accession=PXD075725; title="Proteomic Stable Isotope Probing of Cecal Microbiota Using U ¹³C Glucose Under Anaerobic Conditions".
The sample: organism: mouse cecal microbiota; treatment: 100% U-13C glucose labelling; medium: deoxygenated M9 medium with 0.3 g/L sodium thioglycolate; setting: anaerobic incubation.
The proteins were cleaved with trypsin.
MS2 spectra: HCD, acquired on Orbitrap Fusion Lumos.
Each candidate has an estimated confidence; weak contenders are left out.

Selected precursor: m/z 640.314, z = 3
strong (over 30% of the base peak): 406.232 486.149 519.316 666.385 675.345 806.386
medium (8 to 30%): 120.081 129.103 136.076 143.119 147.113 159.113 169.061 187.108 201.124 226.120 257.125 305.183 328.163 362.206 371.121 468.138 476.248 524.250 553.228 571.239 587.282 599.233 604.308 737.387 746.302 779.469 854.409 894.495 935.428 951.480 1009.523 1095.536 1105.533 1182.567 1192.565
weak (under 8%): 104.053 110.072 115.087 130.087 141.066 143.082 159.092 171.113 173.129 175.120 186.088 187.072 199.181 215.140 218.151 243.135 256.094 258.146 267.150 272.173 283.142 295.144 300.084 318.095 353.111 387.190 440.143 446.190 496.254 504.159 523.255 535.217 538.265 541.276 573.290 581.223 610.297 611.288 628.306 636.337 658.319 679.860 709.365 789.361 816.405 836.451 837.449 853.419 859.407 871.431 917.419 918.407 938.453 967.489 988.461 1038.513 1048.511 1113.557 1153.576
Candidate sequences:
- AANAGGVSVSGLEMAQNSQK [confident]
PTMs: none; Intensity explained: 32%; Backbone bonds with an ion: 15 of 19; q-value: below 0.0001
Assignments: 104.053: M immonium, 115.087: a2, 129.103: y1-H2O, 130.087: y1-NH3, 143.082: b2, 147.113: y1, 186.088: int(AGG), 257.125: b3, 258.146: y2-NH3, 328.163: b4, 362.206: y3, 387.190: int(SGLE), 476.248: y4, 524.250: b7-NH3, 541.276: b7, 587.282: y5-NH3, 604.308: y5, 610.297: b8-H2O, 628.306: b8, 658.319: y6-NH3, 675.345: y6, 709.365: b9-H2O, 789.361: y7-NH3, 806.386: y7, 853.419: b11-H2O, 854.409: b11-NH3, 871.431: b11, 917.419: y8-H2O, 918.407: y8-NH3, 935.428: y8, 967.489: b12-NH3, 1048.511: y9, 1105.533: y10, 1113.557: b13, 1192.565: y11